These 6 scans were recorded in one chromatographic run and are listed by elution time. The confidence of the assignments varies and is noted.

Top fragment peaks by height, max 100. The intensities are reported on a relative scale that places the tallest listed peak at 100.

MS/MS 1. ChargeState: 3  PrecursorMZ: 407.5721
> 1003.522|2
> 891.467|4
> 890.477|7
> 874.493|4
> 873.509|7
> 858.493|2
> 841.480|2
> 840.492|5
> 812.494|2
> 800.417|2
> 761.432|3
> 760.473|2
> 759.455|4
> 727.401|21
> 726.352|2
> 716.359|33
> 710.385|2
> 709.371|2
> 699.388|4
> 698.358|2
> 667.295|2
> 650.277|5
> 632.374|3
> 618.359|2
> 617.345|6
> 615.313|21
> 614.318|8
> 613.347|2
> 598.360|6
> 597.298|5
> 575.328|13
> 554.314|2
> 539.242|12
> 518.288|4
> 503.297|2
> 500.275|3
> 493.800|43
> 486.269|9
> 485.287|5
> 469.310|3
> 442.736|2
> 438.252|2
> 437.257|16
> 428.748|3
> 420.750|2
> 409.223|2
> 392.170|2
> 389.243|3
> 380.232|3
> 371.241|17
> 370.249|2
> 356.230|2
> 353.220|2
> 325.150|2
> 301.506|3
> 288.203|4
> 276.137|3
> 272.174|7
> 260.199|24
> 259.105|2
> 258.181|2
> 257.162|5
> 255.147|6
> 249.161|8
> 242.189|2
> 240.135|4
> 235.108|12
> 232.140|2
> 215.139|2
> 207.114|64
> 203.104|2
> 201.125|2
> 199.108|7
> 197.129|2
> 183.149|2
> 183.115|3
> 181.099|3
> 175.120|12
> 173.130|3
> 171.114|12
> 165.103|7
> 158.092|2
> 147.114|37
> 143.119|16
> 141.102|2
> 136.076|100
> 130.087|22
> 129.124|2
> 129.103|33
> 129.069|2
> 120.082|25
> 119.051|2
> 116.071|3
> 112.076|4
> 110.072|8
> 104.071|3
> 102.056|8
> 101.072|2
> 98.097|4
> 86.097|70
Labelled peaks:
m/z 147.114: y1
m/z 260.199: y2
m/z 389.243: y3
m/z 518.288: y4
m/z 617.345: y5
m/z 759.455: y6
m/z 380.232: y6^2
m/z 873.509: y7
m/z 437.257: y7^2
m/z 493.800: y8^2
m/z 575.328: y9^2
m/z 235.108: b2
m/z 129.103: y1-H2O
m/z 130.087: y1-NH3
m/z 242.189: y2-H2O
m/z 500.275: y4-H2O
m/z 428.748: y7-NH3^2
m/z 485.287: y8-NH3^2
m/z 207.114: a2
m/z 257.162: internal NK(+14.02)
m/z 356.230: internal NK(+14.02)V
m/z 370.249: internal INK(+14.02)
m/z 86.097: imm(L/I)
m/z 102.056: imm(E)
m/z 136.076: imm(Y)
Matches:
1) AYINK(+14.02)VEELK, 90%
PTMs: methylation on K5 | Theoretical neutral mass: 1219.6812 Da | Observed mass: 1219.694 Da

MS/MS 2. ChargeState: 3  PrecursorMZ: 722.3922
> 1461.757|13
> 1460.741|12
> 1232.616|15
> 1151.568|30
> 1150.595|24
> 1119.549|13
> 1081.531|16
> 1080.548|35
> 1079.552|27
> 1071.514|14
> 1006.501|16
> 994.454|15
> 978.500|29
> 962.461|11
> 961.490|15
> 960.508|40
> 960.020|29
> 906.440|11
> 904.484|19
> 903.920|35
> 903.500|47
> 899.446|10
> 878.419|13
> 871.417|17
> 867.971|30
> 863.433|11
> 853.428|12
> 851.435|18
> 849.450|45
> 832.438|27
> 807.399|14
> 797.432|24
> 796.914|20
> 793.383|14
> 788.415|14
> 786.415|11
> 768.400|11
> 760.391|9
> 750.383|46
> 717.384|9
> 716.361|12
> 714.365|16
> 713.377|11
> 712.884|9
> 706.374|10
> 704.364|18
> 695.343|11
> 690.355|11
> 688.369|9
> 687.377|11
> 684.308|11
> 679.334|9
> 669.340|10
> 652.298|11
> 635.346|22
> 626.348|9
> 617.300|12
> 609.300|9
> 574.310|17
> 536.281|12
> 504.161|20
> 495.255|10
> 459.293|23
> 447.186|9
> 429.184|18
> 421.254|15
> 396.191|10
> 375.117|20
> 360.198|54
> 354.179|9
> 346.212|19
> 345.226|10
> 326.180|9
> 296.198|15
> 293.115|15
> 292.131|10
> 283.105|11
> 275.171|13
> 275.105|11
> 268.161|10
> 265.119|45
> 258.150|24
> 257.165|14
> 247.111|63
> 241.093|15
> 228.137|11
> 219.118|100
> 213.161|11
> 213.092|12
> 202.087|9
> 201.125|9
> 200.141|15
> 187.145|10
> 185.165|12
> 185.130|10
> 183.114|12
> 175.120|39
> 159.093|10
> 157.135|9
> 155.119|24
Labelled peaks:
m/z 275.171: y2
m/z 346.212: y3
m/z 459.293: y4
m/z 574.310: y5
m/z 690.355: y11^2
m/z 768.400: y13^2
m/z 796.914: y14^2
m/z 832.438: y15^2
m/z 867.971: y16^2
m/z 960.020: y18^2
m/z 247.111: b2
m/z 360.198: b3
m/z 786.415: b9
m/z 1461.757: y12-NH3
m/z 788.415: y14-NH3^2
m/z 183.114: b2-CH4SO
m/z 296.198: b3-CH4SO
m/z 669.340: b8-H2O
m/z 1460.741: b14-H2O
m/z 219.118: a2
Matches:
1) M(+15.99)VLAAAGGVEH(+57.02)QQLLDLAQK, 65%
2) M(+15.99)VLAAAGGVE(+57.02)HQQLLDLAQK, 5%
The peaks do not settle the modification site.
Observed mass: 2164.155 Da

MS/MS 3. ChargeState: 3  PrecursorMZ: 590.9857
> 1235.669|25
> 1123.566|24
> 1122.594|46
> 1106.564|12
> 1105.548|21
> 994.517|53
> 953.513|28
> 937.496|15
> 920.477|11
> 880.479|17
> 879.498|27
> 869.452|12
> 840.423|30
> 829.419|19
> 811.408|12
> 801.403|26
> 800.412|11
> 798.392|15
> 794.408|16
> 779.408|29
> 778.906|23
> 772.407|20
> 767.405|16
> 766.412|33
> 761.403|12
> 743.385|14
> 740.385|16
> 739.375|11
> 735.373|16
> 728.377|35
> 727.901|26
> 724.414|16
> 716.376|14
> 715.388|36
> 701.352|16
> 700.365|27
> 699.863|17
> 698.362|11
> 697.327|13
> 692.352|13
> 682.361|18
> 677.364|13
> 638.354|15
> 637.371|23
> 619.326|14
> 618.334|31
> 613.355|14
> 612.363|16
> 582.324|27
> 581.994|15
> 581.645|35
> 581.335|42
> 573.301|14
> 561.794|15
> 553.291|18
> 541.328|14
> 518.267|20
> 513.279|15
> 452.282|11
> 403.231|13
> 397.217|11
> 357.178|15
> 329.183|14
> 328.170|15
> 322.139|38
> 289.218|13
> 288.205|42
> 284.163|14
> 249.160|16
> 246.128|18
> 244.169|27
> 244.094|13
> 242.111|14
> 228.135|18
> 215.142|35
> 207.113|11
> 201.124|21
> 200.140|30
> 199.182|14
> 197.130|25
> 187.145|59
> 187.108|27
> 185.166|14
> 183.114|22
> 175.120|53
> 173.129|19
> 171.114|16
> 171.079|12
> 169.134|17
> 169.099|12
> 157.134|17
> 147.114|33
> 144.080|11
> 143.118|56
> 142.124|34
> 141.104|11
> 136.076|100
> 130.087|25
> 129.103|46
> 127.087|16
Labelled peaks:
m/z 147.114: y1
m/z 289.218: y2
m/z 452.282: y3
m/z 637.371: y5
m/z 766.412: y6
m/z 879.498: y7
m/z 994.517: y8
m/z 1122.594: y9
m/z 561.794: y9^2
m/z 1235.669: y10
m/z 618.334: y10^2
m/z 699.863: y11^2
m/z 735.373: y12^2
m/z 778.906: y13^2
m/z 829.419: y14^2
m/z 215.142: b2
m/z 129.103: y1-H2O
m/z 130.087: y1-NH3
m/z 1105.548: y9-NH3
m/z 553.291: y9-NH3^2
m/z 197.130: b2-H2O
m/z 284.163: b3-H2O
m/z 518.267: b5-H2O
m/z 187.145: a2
m/z 322.139: internal SAY
m/z 357.178: internal LQD
m/z 136.076: imm(Y)
m/z 700.365: y11^2 isotope
m/z 779.408: y13^2 isotope
Matches:
1) ITSAYLQDIENAYK(+14.02)K, 90%
PTMs: methylation on K14 | Theoretical neutral mass: 1769.9200 Da | Observed mass: 1769.935 Da

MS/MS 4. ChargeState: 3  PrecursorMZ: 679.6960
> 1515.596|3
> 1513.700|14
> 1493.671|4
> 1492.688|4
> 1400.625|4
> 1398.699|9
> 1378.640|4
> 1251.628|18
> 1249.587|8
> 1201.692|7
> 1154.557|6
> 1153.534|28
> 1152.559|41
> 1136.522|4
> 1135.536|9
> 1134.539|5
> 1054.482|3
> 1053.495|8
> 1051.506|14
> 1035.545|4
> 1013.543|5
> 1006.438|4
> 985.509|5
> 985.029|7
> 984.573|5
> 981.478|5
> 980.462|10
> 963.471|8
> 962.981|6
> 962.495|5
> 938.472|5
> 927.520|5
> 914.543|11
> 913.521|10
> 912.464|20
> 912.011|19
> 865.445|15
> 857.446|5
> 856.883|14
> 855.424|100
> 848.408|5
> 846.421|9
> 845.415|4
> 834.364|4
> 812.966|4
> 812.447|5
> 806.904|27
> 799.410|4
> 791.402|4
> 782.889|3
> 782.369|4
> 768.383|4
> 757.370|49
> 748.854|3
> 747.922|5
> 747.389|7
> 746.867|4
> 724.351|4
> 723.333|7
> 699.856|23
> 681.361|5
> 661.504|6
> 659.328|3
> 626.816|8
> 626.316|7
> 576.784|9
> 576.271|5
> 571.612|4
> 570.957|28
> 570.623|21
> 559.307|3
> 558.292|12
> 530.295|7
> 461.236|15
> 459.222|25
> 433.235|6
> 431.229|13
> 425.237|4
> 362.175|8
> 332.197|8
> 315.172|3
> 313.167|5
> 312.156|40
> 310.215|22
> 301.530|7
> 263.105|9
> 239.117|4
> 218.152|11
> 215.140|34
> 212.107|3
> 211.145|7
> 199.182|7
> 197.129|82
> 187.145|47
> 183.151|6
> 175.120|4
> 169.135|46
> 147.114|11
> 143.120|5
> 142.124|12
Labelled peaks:
m/z 147.114: y1
m/z 218.152: y2
m/z 332.197: y3
m/z 461.236: y4
m/z 576.271: y5
m/z 723.333: y6
m/z 362.175: y6^2
m/z 865.445: y7
m/z 433.235: y7^2
m/z 980.462: y8
m/z 1051.506: y9
m/z 1152.559: y10
m/z 576.784: y10^2
m/z 1251.628: y11
m/z 626.316: y11^2
m/z 1398.699: y12
m/z 699.856: y12^2
m/z 1513.700: y13
m/z 757.370: y13^2
m/z 806.904: y14^2
m/z 855.424: y15^2
m/z 570.623: y15^3
m/z 962.495: y17^2
m/z 215.140: b2
m/z 315.172: y3-NH3
m/z 848.408: y7-NH3
m/z 1134.539: y10-H2O
m/z 1135.536: y10-NH3
m/z 748.854: y13-NH3^2
m/z 846.421: y15-H2O^2
m/z 197.129: b2-H2O
m/z 310.215: b3-H2O
m/z 187.145: a2
m/z 183.151: internal LP-CO
m/z 211.145: internal LP
m/z 263.105: internal DF
m/z 312.156: internal PVD
m/z 558.292: internal PVDFV
m/z 570.957: y15^3 isotope
m/z 626.816: y11^2 isotope
Matches:
1) ITLPVDFVTADK(+14.02)FDENAK, 90%
PTMs: methylation on K12 | Theoretical neutral mass: 2036.0466 Da | Observed mass: 2036.066 Da

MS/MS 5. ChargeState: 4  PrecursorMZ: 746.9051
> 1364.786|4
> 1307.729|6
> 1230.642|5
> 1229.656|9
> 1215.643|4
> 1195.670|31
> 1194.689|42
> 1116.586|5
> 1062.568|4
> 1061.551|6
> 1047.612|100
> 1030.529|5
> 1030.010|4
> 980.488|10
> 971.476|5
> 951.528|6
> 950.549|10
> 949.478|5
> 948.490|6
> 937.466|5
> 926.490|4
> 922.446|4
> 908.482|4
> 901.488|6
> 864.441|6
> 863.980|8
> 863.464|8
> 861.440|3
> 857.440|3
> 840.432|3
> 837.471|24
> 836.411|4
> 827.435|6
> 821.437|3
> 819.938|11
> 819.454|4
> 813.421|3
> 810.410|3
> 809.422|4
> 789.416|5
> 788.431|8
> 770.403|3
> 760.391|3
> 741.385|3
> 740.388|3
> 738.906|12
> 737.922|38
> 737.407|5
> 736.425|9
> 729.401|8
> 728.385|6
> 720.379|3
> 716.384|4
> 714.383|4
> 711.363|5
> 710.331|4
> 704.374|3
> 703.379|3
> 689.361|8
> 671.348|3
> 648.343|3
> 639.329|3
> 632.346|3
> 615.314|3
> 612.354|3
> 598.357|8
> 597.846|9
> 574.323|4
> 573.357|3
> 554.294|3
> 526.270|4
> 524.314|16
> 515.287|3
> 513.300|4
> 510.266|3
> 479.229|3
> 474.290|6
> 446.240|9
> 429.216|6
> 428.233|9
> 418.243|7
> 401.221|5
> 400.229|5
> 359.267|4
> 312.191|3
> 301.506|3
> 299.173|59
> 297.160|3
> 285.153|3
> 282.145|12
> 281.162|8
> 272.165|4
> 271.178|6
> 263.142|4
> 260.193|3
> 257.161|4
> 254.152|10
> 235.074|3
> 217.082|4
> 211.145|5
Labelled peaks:
m/z 857.440: y6
m/z 429.216: y6^2
m/z 1229.656: y10
m/z 615.314: y10^2
m/z 819.938: y14^2
m/z 863.464: y15^2
m/z 980.488: y17^2
m/z 1030.010: y18^2
m/z 272.165: b3
m/z 513.300: b5
m/z 728.385: b8
m/z 948.490: y17-CH4SO^2
m/z 971.476: y17-H2O^2
m/z 254.152: b3-H2O
m/z 711.363: b8-NH3
m/z 1195.670: b13-CH4SO
Matches:
1) ISALQSAGVVVSM(+15.99)SPAQLGTTIYK(+14.02)EFEK, 20%
2) ISALQSAGVVVSM(+15.99)SPAQLGTTIYKE(+14.02)FEK, 5%
3) ISALQSAGVVVSM(+15.99)SPAQLGTTIYKEFE(+14.02)K, 5%
The peaks do not settle the modification site.
Observed mass: 2983.591 Da

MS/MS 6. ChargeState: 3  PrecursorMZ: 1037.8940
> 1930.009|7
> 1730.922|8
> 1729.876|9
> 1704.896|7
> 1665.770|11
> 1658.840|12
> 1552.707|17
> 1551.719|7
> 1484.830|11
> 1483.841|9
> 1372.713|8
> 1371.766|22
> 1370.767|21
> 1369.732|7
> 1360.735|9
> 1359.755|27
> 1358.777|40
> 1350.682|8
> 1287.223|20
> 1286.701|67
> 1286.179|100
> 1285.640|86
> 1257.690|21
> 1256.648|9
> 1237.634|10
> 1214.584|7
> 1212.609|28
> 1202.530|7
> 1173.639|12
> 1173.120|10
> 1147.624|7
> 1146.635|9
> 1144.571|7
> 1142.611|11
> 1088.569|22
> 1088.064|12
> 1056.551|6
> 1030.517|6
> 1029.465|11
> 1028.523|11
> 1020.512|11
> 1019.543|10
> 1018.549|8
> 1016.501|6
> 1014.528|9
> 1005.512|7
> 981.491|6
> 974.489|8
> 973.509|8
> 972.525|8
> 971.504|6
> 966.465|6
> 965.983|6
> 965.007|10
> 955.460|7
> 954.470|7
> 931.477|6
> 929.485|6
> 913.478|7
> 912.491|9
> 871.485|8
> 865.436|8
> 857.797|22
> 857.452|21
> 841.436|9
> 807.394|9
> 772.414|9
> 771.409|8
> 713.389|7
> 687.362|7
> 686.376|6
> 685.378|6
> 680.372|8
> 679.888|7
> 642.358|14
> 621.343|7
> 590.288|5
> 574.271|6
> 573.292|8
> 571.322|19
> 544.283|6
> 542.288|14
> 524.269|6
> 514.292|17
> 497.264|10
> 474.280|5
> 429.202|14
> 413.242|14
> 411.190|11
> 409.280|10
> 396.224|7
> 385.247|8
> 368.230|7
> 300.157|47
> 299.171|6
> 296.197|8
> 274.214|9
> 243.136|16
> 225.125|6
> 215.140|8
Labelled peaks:
m/z 274.214: y2
m/z 1358.777: y12
m/z 679.888: y12^2
m/z 929.485: y18^2
m/z 965.007: y19^2
m/z 1014.528: y20^2
m/z 1088.064: y21^2
m/z 1173.120: y23^2
m/z 300.157: b3
m/z 413.242: b4
m/z 542.288: b5
m/z 385.247: y3-H2O
m/z 524.269: b5-H2O
m/z 514.292: a5
m/z 1088.569: y21^2 isotope
Matches:
1) GLELEPGAGLFVAQAGGADPDKFQGVIAELK(+14.02), 25%
2) GLELEPGAGLFVAQAGGADPDKFQGVIAE(+14.02)LK, 5%
3) GLELEPGAGLFVAQAGGADPDK(+14.02)FQGVIAELK, 5%
The peaks do not settle the modification site.
Observed mass: 3110.660 Da

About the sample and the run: Sample from Homo sapiens. The sample: material: kidney biopsy, formalin-fixed paraffin-embedded; clinical group: focal segmental glomerulosclerosis (children). Proteins were cut into peptides with trypsin. Data were collected with HCD fragmentation on Q Exactive HF.